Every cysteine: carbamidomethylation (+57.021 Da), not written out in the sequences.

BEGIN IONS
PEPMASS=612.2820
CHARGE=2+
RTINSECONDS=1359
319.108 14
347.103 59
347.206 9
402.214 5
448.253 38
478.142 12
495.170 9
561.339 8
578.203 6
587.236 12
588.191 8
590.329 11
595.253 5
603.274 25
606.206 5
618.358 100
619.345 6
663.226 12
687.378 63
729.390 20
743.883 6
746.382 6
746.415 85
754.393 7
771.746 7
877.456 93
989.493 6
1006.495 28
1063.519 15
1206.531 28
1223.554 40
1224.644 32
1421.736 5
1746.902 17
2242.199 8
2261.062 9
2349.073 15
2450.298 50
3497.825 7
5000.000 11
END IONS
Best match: CGEMQGITATR (prob. 0.99)
Elemental formula: C47H82N16O18S2 | Precursor error: +4.9 ppm | Matched intensity: 64% | Neutral mass: 1222.549 Da | Residues whose order the peaks leave open: A9-R11
Fragment assignments:
- 347.206: y3
- 448.253: y4
- 561.339: y5
- 618.358: y6
- 746.415: y7
- 877.456: y8
- 1006.495: y9
- 1063.519: y10
- 347.103: b3
- 478.142: b4
- 606.206: b5
- 663.226: b6
- 729.390: y7-NH3
- 588.191: b5-H2O
- 319.108: a3
- 578.203: a5
- 603.274: prec-H2O²⁺
- 1223.554: prec

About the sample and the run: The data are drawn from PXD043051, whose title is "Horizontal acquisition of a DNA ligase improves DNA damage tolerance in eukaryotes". The biological source of the sample is Adineta vaga. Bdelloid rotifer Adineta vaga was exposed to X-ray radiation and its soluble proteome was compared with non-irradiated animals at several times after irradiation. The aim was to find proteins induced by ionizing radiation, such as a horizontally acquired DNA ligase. Experimental condition: material: whole animal soluble protein extract. Protein cleavage by trypsin. The data come from timsTOF Pro.